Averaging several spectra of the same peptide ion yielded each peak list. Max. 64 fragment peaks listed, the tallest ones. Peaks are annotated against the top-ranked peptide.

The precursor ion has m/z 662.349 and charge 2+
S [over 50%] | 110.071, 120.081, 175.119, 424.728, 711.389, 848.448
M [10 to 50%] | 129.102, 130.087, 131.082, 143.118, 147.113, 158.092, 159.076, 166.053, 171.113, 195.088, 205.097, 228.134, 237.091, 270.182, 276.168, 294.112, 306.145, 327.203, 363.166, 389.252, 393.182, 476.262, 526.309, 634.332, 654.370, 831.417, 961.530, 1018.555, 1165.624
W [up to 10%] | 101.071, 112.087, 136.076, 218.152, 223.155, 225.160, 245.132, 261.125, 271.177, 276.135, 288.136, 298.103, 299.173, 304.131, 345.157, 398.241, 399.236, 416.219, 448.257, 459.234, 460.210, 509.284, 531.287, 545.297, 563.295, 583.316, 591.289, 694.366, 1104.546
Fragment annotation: 101.071 is immonium Q; 110.071 is immonium H; 112.087 is immonium R-NH3; 120.081 is immonium F; 131.082 is a2; 143.118 is int. GI-CO; 158.092 is y1-NH3; 159.076 is b2; 171.113 is int. GI; 175.119 is y1; 195.088 is int. HG; 205.097 is int. FG; 276.135 is int. AFG; 276.168 is y2; 288.136 is b3-H2O; 306.145 is b3; 345.157 is b4-H2O; 363.166 is b4; 389.252 is y3; 416.219 is y7-NH3²⁺; 424.728 is y7²⁺; 460.210 is int. HGQH; 509.284 is y4-NH3; 526.309 is y4; 583.316 is y10²⁺; 654.370 is y5; 694.366 is y6-NH3; 711.389 is y6; 831.417 is y7-NH3; 848.448 is y7; 961.530 is y8; 1018.555 is y9; 1165.624 is y10
Proposed peptide: SAFGIHGQHITR
Probability correct: 0.99
Modifications: none | Chemical formula: C58H90N20O16 | Explained intensity: 68% | Backbone bonds with an ion: 10 of 11 | Source protein: Acetolactate synthase isozyme 2 large subunit (ilvG, P0DP90) | Location: 489-500 | Organism: Escherichia coli | Residues the ladder does not order: S1-A2

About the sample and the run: organism=Escherichia coli. Fragmentation used: HCD.